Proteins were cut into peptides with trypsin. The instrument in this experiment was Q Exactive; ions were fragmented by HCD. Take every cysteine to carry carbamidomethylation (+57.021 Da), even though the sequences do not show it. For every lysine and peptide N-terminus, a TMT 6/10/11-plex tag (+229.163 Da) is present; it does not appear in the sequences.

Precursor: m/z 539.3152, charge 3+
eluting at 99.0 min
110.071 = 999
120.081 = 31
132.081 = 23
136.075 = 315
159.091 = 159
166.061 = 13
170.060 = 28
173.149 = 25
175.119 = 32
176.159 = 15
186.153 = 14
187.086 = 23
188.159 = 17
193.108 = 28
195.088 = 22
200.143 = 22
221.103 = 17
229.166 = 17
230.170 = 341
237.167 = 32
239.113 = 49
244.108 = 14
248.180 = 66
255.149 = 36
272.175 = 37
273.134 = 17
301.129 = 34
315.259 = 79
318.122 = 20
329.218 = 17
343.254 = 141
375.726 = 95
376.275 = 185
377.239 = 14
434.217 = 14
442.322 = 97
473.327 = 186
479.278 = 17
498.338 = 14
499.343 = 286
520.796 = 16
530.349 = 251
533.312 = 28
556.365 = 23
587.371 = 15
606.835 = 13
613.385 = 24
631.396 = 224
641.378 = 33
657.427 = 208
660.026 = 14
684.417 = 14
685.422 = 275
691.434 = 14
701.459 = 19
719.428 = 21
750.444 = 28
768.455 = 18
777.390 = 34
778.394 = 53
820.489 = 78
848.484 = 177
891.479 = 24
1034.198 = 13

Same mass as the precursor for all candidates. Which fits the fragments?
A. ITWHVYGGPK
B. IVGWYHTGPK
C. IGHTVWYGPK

B = IVGWYHTGPK. b and y ions matched in the spectrum: 8 for A, 11 for B and 5 for C.

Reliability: secure
Interpreted peaks: 376.275 [y1]; 473.327 [y2]; 237.167 [y2++]; 530.349 [y3]; 631.396 [y4]; 768.455 [y5]; 343.254 [b1]; 442.322 [b2]; 499.343 [b3]; 685.422 [b4]; 848.484 [b5]; 613.385 [y4-H2O]; 750.444 [y5-H2O]; 375.726 [y5-H2O++]; 315.259 [a1]; 657.427 [a4]; 820.489 [a5]; 533.312 [parent-H2O+++]; 221.103 [internal-HT-H2O]; 239.113 [internal-HT]; 244.108 [internal-GW]; 273.134 [internal-YH-CO]; 301.129 [internal-YH]; 110.071 [imm H]; 136.075 [imm Y]; 159.091 [imm W]; 230.170 [intact tag]